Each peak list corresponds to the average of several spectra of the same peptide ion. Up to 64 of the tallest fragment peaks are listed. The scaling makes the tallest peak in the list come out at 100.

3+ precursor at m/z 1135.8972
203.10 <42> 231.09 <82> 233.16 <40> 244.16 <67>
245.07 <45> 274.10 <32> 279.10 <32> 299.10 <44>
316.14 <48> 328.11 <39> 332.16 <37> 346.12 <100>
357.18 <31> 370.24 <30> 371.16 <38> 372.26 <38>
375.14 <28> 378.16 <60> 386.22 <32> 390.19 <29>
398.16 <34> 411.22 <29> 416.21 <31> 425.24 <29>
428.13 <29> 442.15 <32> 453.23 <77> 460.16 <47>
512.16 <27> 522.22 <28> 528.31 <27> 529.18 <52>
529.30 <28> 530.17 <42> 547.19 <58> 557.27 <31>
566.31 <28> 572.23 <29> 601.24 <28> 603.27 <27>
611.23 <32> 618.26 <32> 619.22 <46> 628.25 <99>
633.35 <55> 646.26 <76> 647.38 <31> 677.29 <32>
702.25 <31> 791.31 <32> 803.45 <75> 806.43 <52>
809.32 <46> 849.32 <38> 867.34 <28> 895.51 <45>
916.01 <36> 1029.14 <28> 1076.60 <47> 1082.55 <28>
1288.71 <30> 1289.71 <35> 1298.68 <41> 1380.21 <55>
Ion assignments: y2 at 244.16, y3 at 372.26, y5 at 647.38, b2 at 231.09, b3 at 346.12, b4 at 460.16, b5 at 547.19, b6 at 646.26, b7 at 809.32, y9-H2O²⁺ at 529.30, b3-H2O at 328.11, b4-H2O at 442.15, b5-H2O at 529.18, b5-NH3 at 530.17, b6-H2O at 628.25, b7-H2O at 791.31, a2 at 203.10, a6 at 618.26, SAD internal at 274.10, SDL internal at 316.14, DYV internal at 378.16
Putative IDs:
- TEDNSVYSADYVMVSASLGVLQ(+0.98)SDLIQFKPK	50%
- TEDNSVYSADYVMVSASLGVLQSDLIQ(+0.98)FKPK	40%
From protein: Polyamine oxidase 1 (MPAO1, O64411); Residues: 279-309

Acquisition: Sample organism: Zea mays. Peptides were fragmented with CID.